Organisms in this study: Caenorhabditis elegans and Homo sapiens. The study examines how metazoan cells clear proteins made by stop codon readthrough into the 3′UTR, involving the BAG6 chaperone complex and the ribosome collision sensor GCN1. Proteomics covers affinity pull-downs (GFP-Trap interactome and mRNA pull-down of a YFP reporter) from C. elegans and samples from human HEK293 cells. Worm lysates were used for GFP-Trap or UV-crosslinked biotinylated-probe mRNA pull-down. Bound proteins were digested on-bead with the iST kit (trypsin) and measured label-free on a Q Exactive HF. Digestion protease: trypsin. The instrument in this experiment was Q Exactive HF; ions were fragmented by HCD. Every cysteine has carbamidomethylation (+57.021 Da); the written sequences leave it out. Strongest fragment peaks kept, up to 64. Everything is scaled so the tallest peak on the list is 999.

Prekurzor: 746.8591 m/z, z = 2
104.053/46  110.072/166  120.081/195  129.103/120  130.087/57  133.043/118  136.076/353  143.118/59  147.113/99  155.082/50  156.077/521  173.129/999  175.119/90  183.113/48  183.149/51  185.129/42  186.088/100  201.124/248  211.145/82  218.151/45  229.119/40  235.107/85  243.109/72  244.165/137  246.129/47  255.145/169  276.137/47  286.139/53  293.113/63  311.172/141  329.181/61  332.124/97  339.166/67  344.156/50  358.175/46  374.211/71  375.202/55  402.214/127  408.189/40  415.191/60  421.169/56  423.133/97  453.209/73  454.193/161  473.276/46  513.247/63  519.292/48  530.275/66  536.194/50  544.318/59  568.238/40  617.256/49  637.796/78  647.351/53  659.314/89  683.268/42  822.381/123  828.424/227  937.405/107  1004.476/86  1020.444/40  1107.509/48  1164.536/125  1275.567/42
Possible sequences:
1. SIQGGLDYEQFVH (99%)
Modifications: none
Chemical formula: C67H97N17O22
Precursor error: +2.8 ppm
Precursor neutral mass: 1491.704 Da
Peptide ends: one end was not made by the enzyme
Stretches of unproven order: S1-I2, G5-L6
What each peak is:
m/z 156.077: y1
m/z 255.145: y2
m/z 402.214: y3
m/z 530.275: y4
m/z 659.314: y5
m/z 822.381: y6
m/z 937.405: y7
m/z 1107.509: y9
m/z 1164.536: y10
m/z 201.124: b2
m/z 329.181: b3
m/z 513.247: y4-NH3
m/z 1275.567: y11-NH3
m/z 637.796: y11-H2O++
m/z 183.113: b2-H2O
m/z 311.172: b3-H2O
m/z 173.129: a2
m/z 186.088: internal QG
m/z 229.119: internal LD
m/z 243.109: internal QGG
m/z 276.137: internal QF
m/z 286.139: internal GLD
m/z 293.113: internal YE
m/z 375.202: internal QFV
m/z 421.169: internal YEQ
m/z 568.238: internal YEQF
m/z 110.072: immonium H
m/z 120.081: immonium F
m/z 136.076: immonium Y